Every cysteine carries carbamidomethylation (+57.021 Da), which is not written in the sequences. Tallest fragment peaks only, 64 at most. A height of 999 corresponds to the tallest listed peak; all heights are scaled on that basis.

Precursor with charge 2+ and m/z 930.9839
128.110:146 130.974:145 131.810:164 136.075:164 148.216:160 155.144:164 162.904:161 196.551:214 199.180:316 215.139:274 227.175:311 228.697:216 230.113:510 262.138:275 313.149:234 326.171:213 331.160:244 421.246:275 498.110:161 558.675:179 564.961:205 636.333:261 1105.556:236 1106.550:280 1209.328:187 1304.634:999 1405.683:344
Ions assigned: 262.14 [y2], 636.33 [y5], 1304.63 [y11], 1405.68 [y12], 227.18 [b2], 199.18 [a2], 313.15 [int(TQT-H2O)], 326.17 [int(PDL)], 331.16 [int(TQT)]
Putative IDs:
- LLTQTPDLDLDQFVDK	probable
Formula: C83H133N19O29; Theoretical neutral mass: 1859.9517 Da; Precursor error: +0.9 ppm; Matched intensity: 45%; Residues whose order the peaks leave open: T3-Q4, P6-D11, Q12-V14, D15-K16

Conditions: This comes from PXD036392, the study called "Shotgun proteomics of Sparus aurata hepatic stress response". The material is from Sparus aurata. Digestion: trypsin. The mass spectrometer was Q Exactive.